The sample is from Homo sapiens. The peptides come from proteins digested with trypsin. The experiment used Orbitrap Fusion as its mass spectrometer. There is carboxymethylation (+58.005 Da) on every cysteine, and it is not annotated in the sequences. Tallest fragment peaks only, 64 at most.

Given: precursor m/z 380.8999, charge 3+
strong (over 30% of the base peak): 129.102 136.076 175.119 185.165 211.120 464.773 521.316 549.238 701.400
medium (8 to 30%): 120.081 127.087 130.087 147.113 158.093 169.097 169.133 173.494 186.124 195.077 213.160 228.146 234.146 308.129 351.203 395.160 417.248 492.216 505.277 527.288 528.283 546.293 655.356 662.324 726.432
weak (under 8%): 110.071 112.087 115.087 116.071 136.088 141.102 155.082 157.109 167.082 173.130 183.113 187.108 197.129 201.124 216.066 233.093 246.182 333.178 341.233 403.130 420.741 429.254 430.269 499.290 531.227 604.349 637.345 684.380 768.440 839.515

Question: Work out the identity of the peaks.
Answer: 175.119 [y1], 505.277 [y5], 604.349 [y6], 701.400 [y7], 351.203 [y7^2], 429.254 [y8^2], 464.773 [y9^2], 521.316 [y10^2], 213.160 [b2], 157.109 [y1-H2O], 158.093 [y1-NH3], 420.741 [y8-NH3^2], 185.165 [a2], 169.097 [int(SV-H2O)], 169.133 [int(PV-CO)], 187.108 [int(SV)], 197.129 [int(PV)], 228.146 [int(AR)], 341.233 [int(IAR)], 527.288 [int(PVGSSV)], 112.087 [Imm-R-NH3]

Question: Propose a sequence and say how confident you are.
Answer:
#1 VIARPVGSSVR, probability 99%
Likely co-fragmented peptide: VLGPSCK, 2+, precursor 381.20. Ions: 147.113 [y1], 308.129 [y2], 395.160 [y3], 492.216 [y4], 549.238 [y5], 662.324 [y6]